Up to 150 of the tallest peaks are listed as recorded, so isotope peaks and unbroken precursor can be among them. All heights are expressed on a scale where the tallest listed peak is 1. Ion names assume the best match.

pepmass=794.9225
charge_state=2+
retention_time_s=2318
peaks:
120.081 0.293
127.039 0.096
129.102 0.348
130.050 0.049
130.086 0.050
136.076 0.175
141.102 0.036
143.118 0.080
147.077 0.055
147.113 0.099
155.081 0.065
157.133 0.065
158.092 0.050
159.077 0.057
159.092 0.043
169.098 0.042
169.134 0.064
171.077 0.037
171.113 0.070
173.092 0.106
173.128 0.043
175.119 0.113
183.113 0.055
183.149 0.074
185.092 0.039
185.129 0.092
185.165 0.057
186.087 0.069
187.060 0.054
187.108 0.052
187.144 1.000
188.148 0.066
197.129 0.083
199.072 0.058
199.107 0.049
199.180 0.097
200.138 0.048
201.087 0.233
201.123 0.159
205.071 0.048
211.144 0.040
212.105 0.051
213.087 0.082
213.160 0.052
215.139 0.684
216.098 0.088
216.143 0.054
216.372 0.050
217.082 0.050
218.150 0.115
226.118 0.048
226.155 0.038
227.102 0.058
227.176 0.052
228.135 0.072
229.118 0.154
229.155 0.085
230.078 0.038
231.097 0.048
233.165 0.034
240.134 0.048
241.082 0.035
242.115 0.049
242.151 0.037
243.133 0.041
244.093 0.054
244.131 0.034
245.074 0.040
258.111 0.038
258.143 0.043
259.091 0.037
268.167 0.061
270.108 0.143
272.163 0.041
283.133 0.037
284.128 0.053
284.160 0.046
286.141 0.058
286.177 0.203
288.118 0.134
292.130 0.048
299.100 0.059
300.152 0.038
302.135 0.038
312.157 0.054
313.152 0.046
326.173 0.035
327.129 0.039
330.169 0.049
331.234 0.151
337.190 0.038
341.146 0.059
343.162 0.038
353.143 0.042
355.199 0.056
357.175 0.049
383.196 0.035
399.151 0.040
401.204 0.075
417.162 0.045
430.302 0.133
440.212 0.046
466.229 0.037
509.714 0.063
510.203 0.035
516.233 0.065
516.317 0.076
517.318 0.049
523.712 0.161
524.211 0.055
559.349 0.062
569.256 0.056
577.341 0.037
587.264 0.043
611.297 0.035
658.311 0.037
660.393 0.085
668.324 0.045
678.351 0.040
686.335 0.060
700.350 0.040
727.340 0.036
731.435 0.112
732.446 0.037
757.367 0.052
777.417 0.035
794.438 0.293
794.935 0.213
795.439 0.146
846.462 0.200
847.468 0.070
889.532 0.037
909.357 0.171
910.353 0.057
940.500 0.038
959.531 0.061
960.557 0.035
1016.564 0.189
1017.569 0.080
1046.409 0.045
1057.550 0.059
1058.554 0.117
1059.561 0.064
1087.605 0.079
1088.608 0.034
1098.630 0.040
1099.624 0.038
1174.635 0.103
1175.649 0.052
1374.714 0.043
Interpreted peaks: [(129.102, "y1-H2O"), (130.086, "y1-NH3"), (147.113, "y1"), (187.144, "a2"), (188.148, "a2 isotope"), (197.129, "b2-H2O"), (200.138, "y2-H2O"), (201.123, "y2-NH3"), (215.139, "b2"), (216.098, "SAG internal"), (216.143, "b2 isotope"), (218.150, "y2"), (242.151, "AGL internal"), (268.167, "b3-H2O"), (270.108, "AES-H2O internal"), (286.141, "GLD internal"), (286.177, "b3"), (288.118, "AES internal"), (302.135, "ATE internal"), (312.157, "TEV-H2O internal"), (330.169, "TEV internal"), (331.234, "y3"), (357.175, "AGLD internal"), (401.204, "LAES internal"), (417.162, "DATE internal"), (430.302, "y4"), (559.349, "y5"), (660.393, "y6"), (731.435, "y7"), (846.462, "y8"), (847.468, "y8 isotope"), (959.531, "y9"), (1016.564, "y10"), (1017.569, "y10 isotope"), (1087.605, "y11"), (1088.608, "y11 isotope"), (1174.635, "y12"), (1374.714, "y14")]
Best match: TLAESAGLDATEVLAK
Confidence: 0.99
Alternatives: none
Modified residues: none
Monoisotopic mass: 1587.8356 Da
Share of listed intensity explained: 42%
Cleavages seen: 14 of 15

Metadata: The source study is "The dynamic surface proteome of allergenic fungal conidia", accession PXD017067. Conditions of this sample: organism: Alternaria alternata; material: resting conidia. The proteins were cleaved with trypsin. Instrument: Q Exactive.